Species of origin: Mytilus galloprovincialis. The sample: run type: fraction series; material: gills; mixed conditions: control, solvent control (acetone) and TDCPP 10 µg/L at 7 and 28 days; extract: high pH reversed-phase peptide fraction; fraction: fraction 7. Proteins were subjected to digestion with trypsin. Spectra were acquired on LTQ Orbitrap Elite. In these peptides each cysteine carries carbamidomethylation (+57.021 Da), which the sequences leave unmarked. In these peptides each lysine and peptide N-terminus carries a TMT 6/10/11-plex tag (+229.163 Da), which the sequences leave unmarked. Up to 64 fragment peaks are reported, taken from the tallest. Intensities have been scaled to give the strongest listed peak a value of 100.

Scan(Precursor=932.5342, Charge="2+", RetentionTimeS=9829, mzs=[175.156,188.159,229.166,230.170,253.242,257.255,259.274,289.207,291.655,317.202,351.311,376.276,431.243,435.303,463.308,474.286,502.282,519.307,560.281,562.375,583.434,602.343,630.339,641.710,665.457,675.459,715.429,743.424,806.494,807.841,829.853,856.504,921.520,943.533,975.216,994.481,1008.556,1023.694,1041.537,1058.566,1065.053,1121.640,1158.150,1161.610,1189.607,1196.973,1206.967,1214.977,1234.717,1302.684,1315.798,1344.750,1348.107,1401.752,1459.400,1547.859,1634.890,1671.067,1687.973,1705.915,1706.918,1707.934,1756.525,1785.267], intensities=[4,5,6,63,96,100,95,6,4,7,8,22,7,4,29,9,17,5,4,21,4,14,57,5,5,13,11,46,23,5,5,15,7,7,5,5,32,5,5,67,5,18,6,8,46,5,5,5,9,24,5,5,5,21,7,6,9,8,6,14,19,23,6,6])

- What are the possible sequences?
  {"SGGAQLLSDMIVSK": 0.99}

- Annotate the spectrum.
  230.17 tag ion, 289.21 a1, 317.20 b1, 376.28 y1, 431.24 b3, 463.31 y2, 474.29 a4, 502.28 b4, 562.38 y3, 602.34 a5, 630.34 b5, 675.46 y4, 715.43 a6, 743.42 b6, 806.49 y5, 856.50 b7, 921.52 y6, 943.53 b8, 1008.56 y7, 1041.54 b9-NH3, 1058.57 b9, 1121.64 y8, 1161.61 a10, 1189.61 b10, 1234.72 y9, 1302.68 b11, 1401.75 b12, 1547.86 y13

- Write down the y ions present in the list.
  y1, y2, y3, y4, y5, y6, y7, y8, y9 and y13.

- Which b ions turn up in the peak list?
  b1, b3, b4, b5, b6, b7, b8, b9, b10, b11 and b12.